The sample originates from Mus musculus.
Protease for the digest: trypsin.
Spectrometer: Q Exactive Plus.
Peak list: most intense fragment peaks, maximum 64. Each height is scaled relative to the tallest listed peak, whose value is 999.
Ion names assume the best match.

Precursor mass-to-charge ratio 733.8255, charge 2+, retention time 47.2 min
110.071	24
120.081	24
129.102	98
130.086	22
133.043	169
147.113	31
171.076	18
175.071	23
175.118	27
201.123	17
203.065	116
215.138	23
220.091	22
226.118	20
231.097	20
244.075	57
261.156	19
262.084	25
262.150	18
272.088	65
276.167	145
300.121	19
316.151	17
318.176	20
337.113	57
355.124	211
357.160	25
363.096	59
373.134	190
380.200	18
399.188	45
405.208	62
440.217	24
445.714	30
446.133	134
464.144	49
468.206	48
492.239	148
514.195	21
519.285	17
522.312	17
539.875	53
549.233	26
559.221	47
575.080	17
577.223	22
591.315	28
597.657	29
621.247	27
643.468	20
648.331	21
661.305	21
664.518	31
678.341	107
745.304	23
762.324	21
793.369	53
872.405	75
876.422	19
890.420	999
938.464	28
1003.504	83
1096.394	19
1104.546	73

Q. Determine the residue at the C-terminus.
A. Lysine, K.

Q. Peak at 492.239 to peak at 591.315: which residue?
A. The peaks are 99.076 apart, matching valine (V) with residue mass 99.068.

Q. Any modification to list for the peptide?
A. The answer is yes: carbamidomethylation on C3.

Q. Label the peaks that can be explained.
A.
- 129.102: y1-H2O
- 130.086: y1-NH3
- 133.043: imm(C(cam))
- 147.113: y1
- 175.071: a2
- 203.065: b2
- 215.138: int TL
- 244.075: int C(+57.02)T-H2O
- 261.156: y2
- 262.084: int C(+57.02)T
- 300.121: int PDS
- 318.176: y3
- 363.096: b3
- 399.188: int PDSV
- 405.208: y4
- 445.714: y9 2+
- 446.133: b4-H2O
- 464.144: b4
- 492.239: y5
- 549.233: a5
- 559.221: b5-H2O
- 577.223: b5
- 591.315: y6
- 678.341: y7
- 793.369: y8
- 872.405: y9-H2O
- 890.420: y9
- 1003.504: y10
- 1104.546: y11

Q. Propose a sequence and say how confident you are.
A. {"SDC(+57.02)TLPDSVSSGNK": 0.99}